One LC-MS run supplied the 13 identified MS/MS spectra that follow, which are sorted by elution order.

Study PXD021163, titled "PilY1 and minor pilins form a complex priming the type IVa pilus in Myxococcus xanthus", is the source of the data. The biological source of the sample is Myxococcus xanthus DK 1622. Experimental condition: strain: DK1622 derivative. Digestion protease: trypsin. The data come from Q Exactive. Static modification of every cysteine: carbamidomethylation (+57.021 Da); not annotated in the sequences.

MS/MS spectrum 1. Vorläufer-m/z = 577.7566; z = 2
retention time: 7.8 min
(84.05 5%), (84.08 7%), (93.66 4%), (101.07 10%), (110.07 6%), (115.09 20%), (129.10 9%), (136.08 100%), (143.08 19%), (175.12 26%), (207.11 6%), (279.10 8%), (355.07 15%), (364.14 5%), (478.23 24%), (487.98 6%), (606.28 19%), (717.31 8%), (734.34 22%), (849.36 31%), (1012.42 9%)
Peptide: AAYDQQSTDR (almost certain)
Precursor error: -1.2 ppm
Share of listed intensity explained: 84%
Cleavages seen: 6 of 9
Species: Myxococcus xanthus
Peak labels: 84.05 (imm(Q-NH3)), 101.07 (imm(Q)), 115.09 (a2), 136.08 (imm(Y)), 143.08 (b2), 175.12 (y1), 279.10 (int(YD)), 478.23 (y4), 606.28 (y5), 717.31 (y6-NH3), 734.34 (y6), 849.36 (y7), 1012.42 (y8)

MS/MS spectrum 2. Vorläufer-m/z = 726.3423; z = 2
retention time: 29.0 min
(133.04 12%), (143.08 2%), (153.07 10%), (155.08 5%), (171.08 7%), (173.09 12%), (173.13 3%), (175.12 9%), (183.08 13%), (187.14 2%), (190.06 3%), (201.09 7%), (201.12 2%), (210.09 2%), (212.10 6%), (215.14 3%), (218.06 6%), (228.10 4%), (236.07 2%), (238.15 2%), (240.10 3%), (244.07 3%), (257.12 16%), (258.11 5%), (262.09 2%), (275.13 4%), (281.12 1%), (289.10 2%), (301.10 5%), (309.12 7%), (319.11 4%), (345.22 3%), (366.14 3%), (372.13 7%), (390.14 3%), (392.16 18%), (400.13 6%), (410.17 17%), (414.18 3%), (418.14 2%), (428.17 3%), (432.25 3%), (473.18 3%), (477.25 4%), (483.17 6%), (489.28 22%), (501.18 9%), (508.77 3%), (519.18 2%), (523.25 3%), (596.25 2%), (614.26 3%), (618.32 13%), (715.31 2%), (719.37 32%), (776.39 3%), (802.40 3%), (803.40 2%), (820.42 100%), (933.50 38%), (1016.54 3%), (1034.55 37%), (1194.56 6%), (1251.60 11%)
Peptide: EAGCTITTEGSGLR (almost certain)
Precursor error: -1.5 ppm
Share of listed intensity explained: 72%
Cleavages seen: 11 of 13
Species: Myxococcus xanthus
Peak labels: 133.04 (imm(C(cam))), 173.09 (a2), 175.12 (y1), 183.08 (b2-H2O), 187.14 (int(TI-CO)), 190.06 (int(GC-CO)), 201.09 (b2), 215.14 (int(TI)), 218.06 (int(GC)), 240.10 (b3-H2O), 244.07 (int(CT-H2O)), 258.11 (b3), 262.09 (int(CT)), 289.10 (int(AGC)), 301.10 (int(GCT-H2O)), 319.11 (int(GCT)), 345.22 (y3), 390.14 (a4), 400.13 (b4-H2O), 418.14 (b4), 432.25 (y4), 489.28 (y5), 501.18 (b5-H2O), 508.77 (y10-H2O^2), 519.18 (b5), 614.26 (b6-H2O), 618.32 (y6), 715.31 (b7-H2O), 719.37 (y7), 802.40 (y8-H2O), 803.40 (y8-NH3), 820.42 (y8), 933.50 (y9), 1016.54 (y10-H2O), 1034.55 (y10), 1251.60 (y12)

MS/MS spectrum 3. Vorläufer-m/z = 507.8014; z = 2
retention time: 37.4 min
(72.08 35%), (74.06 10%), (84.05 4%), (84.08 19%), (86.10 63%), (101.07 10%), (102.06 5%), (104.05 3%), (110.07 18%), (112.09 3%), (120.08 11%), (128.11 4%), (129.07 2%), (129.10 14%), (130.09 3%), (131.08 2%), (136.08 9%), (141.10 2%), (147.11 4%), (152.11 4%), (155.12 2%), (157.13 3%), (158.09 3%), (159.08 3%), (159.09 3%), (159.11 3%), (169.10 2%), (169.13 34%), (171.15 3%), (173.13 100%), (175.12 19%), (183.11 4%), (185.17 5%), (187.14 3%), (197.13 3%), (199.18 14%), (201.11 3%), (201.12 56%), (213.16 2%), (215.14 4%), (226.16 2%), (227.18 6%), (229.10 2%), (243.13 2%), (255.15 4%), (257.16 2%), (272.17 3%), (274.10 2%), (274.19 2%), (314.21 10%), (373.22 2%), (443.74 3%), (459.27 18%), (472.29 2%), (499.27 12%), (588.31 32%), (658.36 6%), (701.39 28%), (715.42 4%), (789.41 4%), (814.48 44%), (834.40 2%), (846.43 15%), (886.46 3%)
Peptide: TVLLEGQVR (almost certain)
Precursor error: +1.3 ppm
Share of listed intensity explained: 68%
Cleavages seen: 6 of 8
Species: Myxococcus xanthus
Peak labels: 72.08 (imm(V)), 74.06 (a1), 84.05 (imm(E-H2O)), 86.10 (imm(L/I)), 101.07 (imm(Q)), 102.06 (imm(E)), 112.09 (imm(R-NH3)), 158.09 (y1-NH3), 173.13 (a2), 175.12 (y1), 183.11 (b2-H2O), 185.17 (int(VL-CO)), 199.18 (int(LL-CO)), 201.12 (b2), 213.16 (int(VL)), 215.14 (int(LE-CO)), 227.18 (int(LL)), 243.13 (int(LE)), 257.16 (y2-NH3), 274.19 (y2), 314.21 (b3), 459.27 (y4), 588.31 (y5), 701.39 (y6), 814.48 (y7)

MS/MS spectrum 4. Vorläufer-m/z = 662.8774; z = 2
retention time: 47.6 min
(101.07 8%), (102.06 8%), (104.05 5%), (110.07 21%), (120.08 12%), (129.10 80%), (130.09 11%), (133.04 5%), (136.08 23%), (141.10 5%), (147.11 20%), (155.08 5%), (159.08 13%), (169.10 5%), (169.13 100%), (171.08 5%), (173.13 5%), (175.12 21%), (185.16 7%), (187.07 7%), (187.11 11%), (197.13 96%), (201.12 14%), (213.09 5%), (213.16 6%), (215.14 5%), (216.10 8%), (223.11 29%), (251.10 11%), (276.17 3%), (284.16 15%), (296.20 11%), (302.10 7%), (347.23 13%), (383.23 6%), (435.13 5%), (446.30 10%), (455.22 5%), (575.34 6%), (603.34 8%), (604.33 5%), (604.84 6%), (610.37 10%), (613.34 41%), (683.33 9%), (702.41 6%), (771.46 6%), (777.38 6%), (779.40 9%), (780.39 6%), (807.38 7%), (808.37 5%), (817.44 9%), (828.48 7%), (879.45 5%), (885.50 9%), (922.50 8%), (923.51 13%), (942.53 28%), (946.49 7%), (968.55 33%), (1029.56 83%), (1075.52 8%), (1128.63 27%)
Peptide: VPVSGGGPVEVSLK (almost certain)
Precursor error: +0.3 ppm
Share of listed intensity explained: 63%
Cleavages seen: 11 of 13
Species: Myxococcus xanthus
Peak labels: 102.06 (imm(E)), 129.10 (y1-H2O), 130.09 (y1-NH3), 147.11 (y1), 155.08 (int(GP)), 169.10 (int(VS-H2O)), 169.13 (a2), 173.13 (int(SL-CO)), 187.11 (int(VS)), 197.13 (b2), 201.12 (int(SL)), 284.16 (int(PVS)), 296.20 (b3), 347.23 (y3), 383.23 (b4), 446.30 (y4), 455.22 (int(PVSGGG)), 575.34 (y5), 613.34 (y13^2), 771.46 (y7), 828.48 (y8), 879.45 (b10), 885.50 (y9), 942.53 (y10), 1029.56 (y11), 1128.63 (y12)

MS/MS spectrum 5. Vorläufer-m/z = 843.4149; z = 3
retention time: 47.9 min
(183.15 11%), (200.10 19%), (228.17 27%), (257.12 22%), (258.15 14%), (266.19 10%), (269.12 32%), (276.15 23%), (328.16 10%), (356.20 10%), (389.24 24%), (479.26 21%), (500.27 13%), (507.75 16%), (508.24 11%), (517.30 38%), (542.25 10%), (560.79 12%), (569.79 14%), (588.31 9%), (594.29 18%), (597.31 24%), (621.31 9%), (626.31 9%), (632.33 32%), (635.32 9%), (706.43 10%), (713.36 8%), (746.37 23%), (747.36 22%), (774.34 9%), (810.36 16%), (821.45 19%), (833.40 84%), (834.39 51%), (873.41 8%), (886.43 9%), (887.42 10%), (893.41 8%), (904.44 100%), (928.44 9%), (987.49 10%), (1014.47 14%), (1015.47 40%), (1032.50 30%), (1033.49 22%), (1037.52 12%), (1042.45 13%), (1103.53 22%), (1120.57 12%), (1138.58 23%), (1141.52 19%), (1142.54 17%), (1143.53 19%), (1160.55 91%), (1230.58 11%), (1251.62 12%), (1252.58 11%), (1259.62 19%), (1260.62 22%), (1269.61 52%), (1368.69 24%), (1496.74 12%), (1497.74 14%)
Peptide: VKPGNPLDTDTMVGAQASNDQLEK (almost certain)
Precursor error: +0.2 ppm
Share of listed intensity explained: 79%
Cleavages seen: 16 of 23
Species: Myxococcus xanthus
Peak labels: 200.10 (int(AQ)), 228.17 (b2), 257.12 (int(GAQ)), 258.15 (y2-H2O), 269.12 (int(PGN)), 276.15 (y2), 328.16 (int(GAQA)), 356.20 (int(VGAQ)), 389.24 (y3), 479.26 (b5-NH3), 500.27 (y4-NH3), 507.75 (y9-H2O^2), 508.24 (y9-NH3^2), 517.30 (y4), 542.25 (int(PLDTD)), 560.79 (b11-H2O^2), 569.79 (b11^2), 594.29 (int(PGNPLD)), 621.31 (y12-H2O^2), 626.31 (b12-H2O^2), 632.33 (y5), 635.32 (b12^2), 706.43 (b7), 713.36 (b14^2), 746.37 (y6), 821.45 (b8), 833.40 (y7), 886.43 (y8-H2O), 887.42 (y8-NH3), 904.44 (y8), 1015.47 (y9-NH3), 1032.50 (y9), 1037.52 (b10), 1103.53 (y10), 1120.57 (b11-H2O), 1138.58 (b11), 1142.54 (y11-H2O), 1143.53 (y11-NH3), 1160.55 (y11), 1252.58 (b12-NH3), 1259.62 (y12), 1260.62 (y12 M+1), 1269.61 (b12), 1368.69 (b13), 1496.74 (b15), 1497.74 (b15 M+1)

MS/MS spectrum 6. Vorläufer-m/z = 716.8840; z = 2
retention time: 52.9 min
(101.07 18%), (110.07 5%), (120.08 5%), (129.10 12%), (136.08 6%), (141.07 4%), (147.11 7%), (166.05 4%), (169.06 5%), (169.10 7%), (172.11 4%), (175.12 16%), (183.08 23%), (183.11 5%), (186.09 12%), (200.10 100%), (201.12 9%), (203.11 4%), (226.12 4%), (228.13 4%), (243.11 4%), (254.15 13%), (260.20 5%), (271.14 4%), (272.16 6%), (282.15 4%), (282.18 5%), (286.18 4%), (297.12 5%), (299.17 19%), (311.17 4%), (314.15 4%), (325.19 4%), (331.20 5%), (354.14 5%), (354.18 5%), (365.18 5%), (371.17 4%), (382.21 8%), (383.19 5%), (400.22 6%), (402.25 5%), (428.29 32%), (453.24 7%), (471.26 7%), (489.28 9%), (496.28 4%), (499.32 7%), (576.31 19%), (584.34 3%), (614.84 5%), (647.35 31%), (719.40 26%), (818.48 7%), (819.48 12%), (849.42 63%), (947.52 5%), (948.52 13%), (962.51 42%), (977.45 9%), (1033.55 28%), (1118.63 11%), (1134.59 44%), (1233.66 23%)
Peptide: AQVTALMAASSAGVR (almost certain)
Precursor error: +2.1 ppm
Share of listed intensity explained: 67%
Cleavages seen: 10 of 14
Species: Myxococcus xanthus
Peak labels: 101.07 (imm(Q)), 172.11 (a2), 175.12 (y1), 183.08 (b2-NH3), 183.11 (int(VT-H2O)), 200.10 (b2), 201.12 (int(VT)), 228.13 (int(QV)), 254.15 (int(VTA-H2O)), 272.16 (int(VTA)), 282.15 (b3-NH3), 286.18 (int(TAL)), 299.17 (b3), 382.21 (b4-H2O), 383.19 (b4-NH3), 400.22 (b4), 402.25 (y4), 453.24 (b5-H2O), 471.26 (b5), 489.28 (y5), 576.31 (y6), 584.34 (b6), 647.35 (y7), 849.42 (y9), 962.51 (y10), 1033.55 (y11), 1134.59 (y12), 1233.66 (y13)

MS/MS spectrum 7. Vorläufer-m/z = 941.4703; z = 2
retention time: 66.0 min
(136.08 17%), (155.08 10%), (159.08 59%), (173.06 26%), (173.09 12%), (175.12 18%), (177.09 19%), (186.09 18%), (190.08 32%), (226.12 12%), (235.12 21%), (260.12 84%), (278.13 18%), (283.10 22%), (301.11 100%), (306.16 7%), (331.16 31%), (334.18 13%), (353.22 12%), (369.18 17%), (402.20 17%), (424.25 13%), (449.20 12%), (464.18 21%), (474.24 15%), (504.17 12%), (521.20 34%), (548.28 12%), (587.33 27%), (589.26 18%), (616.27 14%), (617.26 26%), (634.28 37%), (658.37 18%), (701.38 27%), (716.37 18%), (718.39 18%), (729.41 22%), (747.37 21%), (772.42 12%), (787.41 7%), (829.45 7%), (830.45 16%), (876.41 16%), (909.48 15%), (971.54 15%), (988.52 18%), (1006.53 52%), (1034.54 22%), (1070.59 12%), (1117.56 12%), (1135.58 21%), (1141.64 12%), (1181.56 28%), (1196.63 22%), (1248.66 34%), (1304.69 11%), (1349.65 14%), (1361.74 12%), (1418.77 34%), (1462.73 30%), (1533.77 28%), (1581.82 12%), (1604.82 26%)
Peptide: DGQYGLIEPHAPAIAATGT (almost certain)
Precursor error: -0.4 ppm
Share of listed intensity explained: 76%
Cleavages seen: 15 of 18
Species: Myxococcus xanthus
Peak labels: 136.08 (imm(Y)), 155.08 (int(AT-H2O)), 159.08 (y2-H2O), 173.06 (b2), 173.09 (int(AT)), 177.09 (y2), 186.09 (int(GQ)), 235.12 (int(PH)), 260.12 (y3-H2O), 278.13 (y3), 283.10 (b3-H2O), 301.11 (b3), 306.16 (int(PHA)), 331.16 (y4-H2O), 334.18 (int(YGL)), 353.22 (int(APAI)), 402.20 (y5-H2O), 424.25 (int(PAIAA)), 464.18 (b4), 504.17 (b5-NH3), 521.20 (b5), 587.33 (int(PHAPAI)), 616.27 (b6-H2O), 617.26 (b6-NH3), 634.28 (b6), 701.38 (y8), 747.37 (b7), 772.42 (y9), 876.41 (b8), 909.48 (y10), 988.52 (y11-H2O), 1006.53 (y11), 1117.56 (y12-H2O), 1135.58 (y12), 1181.56 (b11), 1248.66 (y13), 1349.65 (b13), 1361.74 (y14), 1418.77 (y15), 1462.73 (b14), 1533.77 (b15), 1581.82 (y16), 1604.82 (b16)

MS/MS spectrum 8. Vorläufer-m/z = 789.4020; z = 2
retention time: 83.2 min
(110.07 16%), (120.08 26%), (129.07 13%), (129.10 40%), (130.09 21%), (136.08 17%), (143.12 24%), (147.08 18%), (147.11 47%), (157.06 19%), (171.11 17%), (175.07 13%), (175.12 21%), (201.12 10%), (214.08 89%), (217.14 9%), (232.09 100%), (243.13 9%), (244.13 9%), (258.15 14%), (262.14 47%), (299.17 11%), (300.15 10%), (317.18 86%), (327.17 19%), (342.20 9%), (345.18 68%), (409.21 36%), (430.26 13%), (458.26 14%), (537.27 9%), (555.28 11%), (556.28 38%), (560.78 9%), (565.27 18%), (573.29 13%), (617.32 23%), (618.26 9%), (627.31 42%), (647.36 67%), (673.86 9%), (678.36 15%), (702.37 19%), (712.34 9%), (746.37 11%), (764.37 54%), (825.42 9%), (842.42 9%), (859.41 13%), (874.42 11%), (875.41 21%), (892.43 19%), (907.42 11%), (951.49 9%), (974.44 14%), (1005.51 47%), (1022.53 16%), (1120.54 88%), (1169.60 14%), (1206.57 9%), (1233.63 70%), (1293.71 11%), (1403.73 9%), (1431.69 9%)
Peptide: SSGLLDLQHAFFDK (almost certain)
Precursor error: +0.6 ppm
Share of listed intensity explained: 80%
Cleavages seen: 12 of 13
Species: Myxococcus xanthus
Peak labels: 110.07 (imm(H)), 120.08 (imm(F)), 129.10 (y1-H2O), 130.09 (y1-NH3), 143.12 (int(GL-CO)), 147.08 (a2), 147.11 (y1), 157.06 (b2-H2O), 171.11 (int(GL)), 175.07 (b2), 214.08 (b3-H2O), 232.09 (b3), 244.13 (y2-H2O), 258.15 (int(SGL)), 262.14 (y2), 317.18 (a4), 327.17 (b4-H2O), 342.20 (int(LLD)), 345.18 (b4), 409.21 (y3), 430.26 (a5), 458.26 (b5), 555.28 (b6-H2O), 556.28 (y4), 560.78 (y9^2), 573.29 (b6), 617.32 (y10^2), 627.31 (y5), 673.86 (y11^2), 702.37 (y12^2), 764.37 (y6), 874.42 (y7-H2O), 875.41 (y7-NH3), 892.43 (y7), 951.49 (b9), 1005.51 (y8), 1022.53 (b10), 1120.54 (y9), 1169.60 (b11), 1233.63 (y10), 1403.73 (y12), 1431.69 (b13)

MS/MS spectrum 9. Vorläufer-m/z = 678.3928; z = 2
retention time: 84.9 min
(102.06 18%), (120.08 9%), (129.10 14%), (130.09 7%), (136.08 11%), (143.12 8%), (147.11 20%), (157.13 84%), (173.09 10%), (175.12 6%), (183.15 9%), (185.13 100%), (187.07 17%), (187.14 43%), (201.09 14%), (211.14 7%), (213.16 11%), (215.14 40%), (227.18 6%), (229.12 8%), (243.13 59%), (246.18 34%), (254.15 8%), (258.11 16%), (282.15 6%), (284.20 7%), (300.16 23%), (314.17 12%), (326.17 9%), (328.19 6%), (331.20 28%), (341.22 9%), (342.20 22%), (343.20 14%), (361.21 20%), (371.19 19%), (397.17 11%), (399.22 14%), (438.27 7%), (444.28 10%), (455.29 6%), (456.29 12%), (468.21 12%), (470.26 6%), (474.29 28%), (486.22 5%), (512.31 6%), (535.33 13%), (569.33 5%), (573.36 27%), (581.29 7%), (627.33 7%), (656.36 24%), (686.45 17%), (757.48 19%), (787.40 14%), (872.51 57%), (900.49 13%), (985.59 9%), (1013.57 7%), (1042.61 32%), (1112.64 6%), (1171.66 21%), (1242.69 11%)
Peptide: LAEGIDALVLDVK (almost certain)
Precursor error: +0.2 ppm
Share of listed intensity explained: 61%
Cleavages seen: 12 of 12
Species: Myxococcus xanthus
Peak labels: 102.06 (imm(E)), 129.10 (y1-H2O), 130.09 (y1-NH3), 147.11 (y1), 157.13 (a2), 173.09 (int(AE-CO)), 185.13 (b2), 187.07 (int(EG)), 201.09 (int(AE)), 213.16 (int(LV)), 229.12 (int(ID)), 246.18 (y2), 258.11 (int(AEG)), 282.15 (int(EGI-H2O)), 284.20 (int(ALV)), 300.16 (int(EGI)), 314.17 (b3), 328.19 (int(VLD)), 343.20 (y3-H2O), 361.21 (y3), 371.19 (b4), 399.22 (int(DALV)), 474.29 (y4), 573.36 (y5), 581.29 (b6-H2O), 686.45 (y6), 757.48 (y7), 872.51 (y8), 985.59 (y9), 1042.61 (y10), 1171.66 (y11), 1242.69 (y12)

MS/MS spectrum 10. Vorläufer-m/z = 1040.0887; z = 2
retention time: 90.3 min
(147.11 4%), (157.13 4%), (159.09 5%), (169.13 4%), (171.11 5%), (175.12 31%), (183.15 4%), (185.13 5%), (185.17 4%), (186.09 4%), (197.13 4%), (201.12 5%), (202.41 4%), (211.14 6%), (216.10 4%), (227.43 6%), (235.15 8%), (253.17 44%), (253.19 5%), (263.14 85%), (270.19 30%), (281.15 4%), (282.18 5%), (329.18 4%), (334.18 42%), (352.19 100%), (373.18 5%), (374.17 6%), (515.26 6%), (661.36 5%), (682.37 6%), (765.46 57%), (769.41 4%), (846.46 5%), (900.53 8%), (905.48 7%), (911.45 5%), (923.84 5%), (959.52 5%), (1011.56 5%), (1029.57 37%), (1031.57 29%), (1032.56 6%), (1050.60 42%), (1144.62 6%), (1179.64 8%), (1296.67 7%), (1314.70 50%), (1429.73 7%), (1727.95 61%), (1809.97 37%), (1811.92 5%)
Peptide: IRPLAVDVADEAALIAASQR (highly likely)
Precursor error: +6.9 ppm
Share of listed intensity explained: 53%
Cleavages seen: 7 of 19
Species: Myxococcus xanthus
Peak labels: 157.13 (int(LA-CO)), 171.11 (int(AV)), 175.12 (y1), 183.15 (int(PL-CO)), 185.13 (int(LA)), 211.14 (int(PL)), 216.10 (int(SQ)), 253.17 (b2-NH3), 270.19 (b2), 282.18 (int(PLA)), 373.18 (y3-NH3), 515.26 (y5-NH3), 661.36 (b13^2), 765.46 (b7), 900.53 (y9), 905.48 (y18^2), 1011.56 (y10-H2O), 1029.57 (y10), 1031.57 (precursor-NH3^2), 1032.56 (b10-H2O), 1050.60 (b10), 1179.64 (b11), 1296.67 (y13-H2O), 1314.70 (y13), 1429.73 (y14), 1809.97 (y18)

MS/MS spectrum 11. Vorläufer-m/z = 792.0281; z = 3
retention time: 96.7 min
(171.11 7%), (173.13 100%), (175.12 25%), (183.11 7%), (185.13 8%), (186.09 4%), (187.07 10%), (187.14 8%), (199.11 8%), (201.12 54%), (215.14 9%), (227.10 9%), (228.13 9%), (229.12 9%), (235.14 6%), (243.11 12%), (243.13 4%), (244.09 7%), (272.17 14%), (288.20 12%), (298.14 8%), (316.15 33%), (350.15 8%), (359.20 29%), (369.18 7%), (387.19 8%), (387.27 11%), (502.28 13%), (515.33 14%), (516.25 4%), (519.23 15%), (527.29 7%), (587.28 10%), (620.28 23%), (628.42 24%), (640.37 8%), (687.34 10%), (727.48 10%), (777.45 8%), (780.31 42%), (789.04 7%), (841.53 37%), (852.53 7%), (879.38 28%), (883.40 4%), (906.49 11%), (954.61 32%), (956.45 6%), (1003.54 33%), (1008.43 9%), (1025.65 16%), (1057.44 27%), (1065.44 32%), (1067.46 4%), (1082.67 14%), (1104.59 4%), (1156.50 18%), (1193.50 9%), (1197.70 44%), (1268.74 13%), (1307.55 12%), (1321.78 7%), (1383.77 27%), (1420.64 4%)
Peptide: SLEGFAMFALNQGEVCTCPSR (almost certain)
Precursor error: +3.1 ppm
Share of listed intensity explained: 49%
Cleavages seen: 14 of 20
Species: Myxococcus xanthus
Peak labels: 173.13 (a2), 175.12 (y1), 183.11 (b2-H2O), 185.13 (int(AL)), 186.09 (int(QG)), 187.07 (int(EG)), 201.12 (b2), 215.14 (int(LE-CO)), 228.13 (int(LN)), 229.12 (int(EV)), 243.11 (int(NQ)), 243.13 (int(LE)), 350.15 (int(FAM)), 359.20 (y3), 369.18 (b4-H2O), 387.19 (b4), 516.25 (b5-H2O), 519.23 (y4), 587.28 (b6-H2O), 620.28 (y5), 780.31 (y6), 879.38 (y7), 883.40 (b8), 1008.43 (y8), 1065.44 (y9), 1193.50 (y10), 1307.55 (y11), 1420.64 (y12)

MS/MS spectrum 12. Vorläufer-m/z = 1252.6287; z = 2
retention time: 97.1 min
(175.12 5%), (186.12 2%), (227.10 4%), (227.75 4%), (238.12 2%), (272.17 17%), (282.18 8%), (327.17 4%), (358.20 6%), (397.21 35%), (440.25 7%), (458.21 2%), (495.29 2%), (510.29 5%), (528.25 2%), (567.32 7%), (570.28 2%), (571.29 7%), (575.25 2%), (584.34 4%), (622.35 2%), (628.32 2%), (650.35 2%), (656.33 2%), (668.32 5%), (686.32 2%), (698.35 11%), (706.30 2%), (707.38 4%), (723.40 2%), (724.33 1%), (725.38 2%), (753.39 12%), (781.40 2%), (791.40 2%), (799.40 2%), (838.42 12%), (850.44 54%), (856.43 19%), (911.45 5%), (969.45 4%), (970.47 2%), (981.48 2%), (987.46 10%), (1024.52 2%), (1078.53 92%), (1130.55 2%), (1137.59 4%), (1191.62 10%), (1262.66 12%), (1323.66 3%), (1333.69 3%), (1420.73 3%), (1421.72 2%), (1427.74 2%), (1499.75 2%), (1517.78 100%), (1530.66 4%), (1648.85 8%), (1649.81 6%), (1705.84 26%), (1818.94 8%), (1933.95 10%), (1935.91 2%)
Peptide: SAMPALDLGMPSAAIPMPPPSAEPR (highly likely)
Precursor error: +6.2 ppm
Share of listed intensity explained: 83%
Cleavages seen: 17 of 24
Species: Myxococcus xanthus
Peak labels: 175.12 (y1), 227.10 (int(EP)), 272.17 (y2), 282.18 (int(PAL)), 327.17 (int(PSAA)), 397.21 (int(PALD)), 440.25 (int(PSAAI)), 458.21 (b5), 510.29 (int(PALDL)), 567.32 (int(PALDLG)), 571.29 (b6), 656.33 (y6), 686.32 (b7), 753.39 (y7), 781.40 (b8-H2O), 799.40 (b8), 838.42 (b9-H2O), 850.44 (y8), 856.43 (b9), 969.45 (b10-H2O), 981.48 (y9), 987.46 (b10), 1078.53 (y10), 1191.62 (y11), 1262.66 (y12), 1333.69 (y13), 1420.73 (y14), 1499.75 (y15-H2O), 1517.78 (y15), 1705.84 (y17), 1818.94 (y18), 1933.95 (y19)

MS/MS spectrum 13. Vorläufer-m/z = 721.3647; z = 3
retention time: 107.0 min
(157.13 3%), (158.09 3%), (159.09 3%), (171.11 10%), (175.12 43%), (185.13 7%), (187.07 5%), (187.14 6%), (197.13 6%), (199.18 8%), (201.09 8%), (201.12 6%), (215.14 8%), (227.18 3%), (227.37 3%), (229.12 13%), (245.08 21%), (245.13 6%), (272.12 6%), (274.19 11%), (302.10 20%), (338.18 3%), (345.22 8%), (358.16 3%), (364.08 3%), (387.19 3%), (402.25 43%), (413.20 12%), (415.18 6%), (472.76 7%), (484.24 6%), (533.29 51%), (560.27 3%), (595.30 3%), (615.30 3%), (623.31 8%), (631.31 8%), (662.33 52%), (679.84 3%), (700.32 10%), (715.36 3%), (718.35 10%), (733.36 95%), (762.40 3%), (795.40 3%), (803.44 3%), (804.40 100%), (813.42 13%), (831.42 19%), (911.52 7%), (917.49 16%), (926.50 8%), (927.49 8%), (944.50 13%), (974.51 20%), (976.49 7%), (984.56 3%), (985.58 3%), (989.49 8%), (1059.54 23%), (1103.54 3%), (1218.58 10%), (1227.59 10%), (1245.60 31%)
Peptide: FPTVDASLIDEGLAAEMGAVR (almost certain)
Precursor error: -0.1 ppm
Share of listed intensity explained: 89%
Cleavages seen: 17 of 20
Species: Myxococcus xanthus
Peak labels: 157.13 (int(LA-CO)), 158.09 (y1-NH3), 171.11 (int(GL)), 175.12 (y1), 185.13 (int(LA)), 187.07 (int(DA)), 199.18 (int(LI-CO)), 201.09 (int(AE)), 201.12 (int(TV)), 227.18 (int(LI)), 229.12 (int(ID)), 245.08 (int(DE)), 245.13 (b2), 272.12 (int(AAE)), 274.19 (y2), 302.10 (int(DEG)), 345.22 (y3), 358.16 (int(IDE)), 387.19 (int(TVDA)), 402.25 (y4), 413.20 (int(PTVD)), 415.18 (int(IDEG)), 484.24 (int(PTVDA)), 533.29 (y5), 560.27 (b5), 631.31 (b6), 662.33 (y6), 700.32 (b7-H2O), 715.36 (precursor-H2O^3), 718.35 (b7), 733.36 (y7), 804.40 (y8), 813.42 (b8-H2O), 831.42 (b8), 917.49 (y9), 926.50 (b9-H2O), 927.49 (b9-H2O M+1), 944.50 (b9), 974.51 (y10), 1059.54 (b10), 1103.54 (y11), 1218.58 (y12), 1227.59 (b12-H2O), 1245.60 (b12)